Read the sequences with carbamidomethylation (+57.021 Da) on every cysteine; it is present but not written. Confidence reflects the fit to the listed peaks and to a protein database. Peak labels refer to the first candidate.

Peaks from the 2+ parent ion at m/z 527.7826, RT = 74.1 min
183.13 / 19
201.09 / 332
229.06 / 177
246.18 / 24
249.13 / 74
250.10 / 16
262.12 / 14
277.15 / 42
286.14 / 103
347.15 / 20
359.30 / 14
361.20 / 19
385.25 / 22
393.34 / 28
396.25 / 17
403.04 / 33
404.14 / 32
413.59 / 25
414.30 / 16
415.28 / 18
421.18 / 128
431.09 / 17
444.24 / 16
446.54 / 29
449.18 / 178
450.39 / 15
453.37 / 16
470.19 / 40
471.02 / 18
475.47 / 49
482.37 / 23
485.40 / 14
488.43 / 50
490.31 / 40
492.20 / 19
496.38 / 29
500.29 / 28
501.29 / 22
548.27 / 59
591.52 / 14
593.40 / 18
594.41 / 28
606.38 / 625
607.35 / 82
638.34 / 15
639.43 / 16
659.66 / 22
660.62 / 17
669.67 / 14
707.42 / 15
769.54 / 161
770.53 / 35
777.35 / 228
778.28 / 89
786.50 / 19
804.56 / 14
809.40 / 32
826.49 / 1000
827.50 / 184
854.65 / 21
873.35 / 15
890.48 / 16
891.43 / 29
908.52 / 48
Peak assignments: y2 246.18; y3 393.34; y5 606.38; y6 769.54; y6++ 385.25; y7 826.49; b2 229.06; b3 286.14; b4 449.18; b5 548.27; b8 908.52; y4-NH3 490.31; b8-NH3 891.43; a2 201.09; a4 421.18; y5 iso1 607.35; y6 iso1 770.53; y7 iso1 827.50
Interpretation: DLGYVNFVK [99%]
Mods: none
Formula: C50H75N11O14
Monoisotopic mass: 1053.5495 Da
Error: +1.1 ppm
Share of listed intensity explained: 71%
Bonds covered: 7 of 8
Taxon: Mesomycoplasma hyopneumoniae
Observed mass: 1053.551 Da
Residues whose order the peaks leave open: D1-L2

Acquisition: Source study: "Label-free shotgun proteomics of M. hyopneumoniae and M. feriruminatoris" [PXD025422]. The study's record names Mesomycoplasma hyopneumoniae 232 and Mycoplasma feriruminatoris. Sample details: strain: 232; material: cells; medium: Hayflick medium without glucose with 0.5% sodium pyruvate; time: 48 h growth. Digest: trypsin. For these measurements the instrument was LTQ Orbitrap Velos and fragmentation was done by CID. MS2 resolution: low (0.5 m/z tolerance).